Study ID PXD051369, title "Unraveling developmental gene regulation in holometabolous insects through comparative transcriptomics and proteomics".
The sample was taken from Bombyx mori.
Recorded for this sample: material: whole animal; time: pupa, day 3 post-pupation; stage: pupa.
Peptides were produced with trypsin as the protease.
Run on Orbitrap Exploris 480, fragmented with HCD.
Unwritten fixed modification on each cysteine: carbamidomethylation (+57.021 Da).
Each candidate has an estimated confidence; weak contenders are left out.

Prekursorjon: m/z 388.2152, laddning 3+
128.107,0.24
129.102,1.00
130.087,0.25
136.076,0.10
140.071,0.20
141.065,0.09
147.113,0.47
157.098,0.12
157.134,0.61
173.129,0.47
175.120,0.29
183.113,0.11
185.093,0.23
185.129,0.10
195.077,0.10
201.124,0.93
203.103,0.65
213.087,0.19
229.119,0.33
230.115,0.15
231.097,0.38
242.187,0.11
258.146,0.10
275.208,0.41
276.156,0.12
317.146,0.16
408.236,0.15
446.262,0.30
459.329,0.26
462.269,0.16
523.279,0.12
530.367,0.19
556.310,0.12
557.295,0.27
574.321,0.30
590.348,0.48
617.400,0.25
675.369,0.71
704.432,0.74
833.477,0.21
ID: VETESSAAIKK, 99%
Error: -0.3 ppm
Intensity explained: 46%
Backbone bonds with an ion: 8 of 10
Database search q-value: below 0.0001
Protein match: Probable arginine--tRNA ligase, cytoplasmic (101737924, A0A8R1WK71)
Observed mass: 1161.624 Da
Residues the ladder does not order: V1-E2, A8-I9
Ion assignments: 129.102 = y1-H2O, 130.087 = y1-NH3, 147.113 = y1, 201.124 = a2, 229.119 = b2, 230.115 = internal-SAA, 275.208 = y2, 317.146 = internal-SSAA, 408.236 = y8-H2O++, 459.329 = y4, 523.279 = y10-H2O++, 530.367 = y5, 617.400 = y6, 704.432 = y7, 833.477 = y8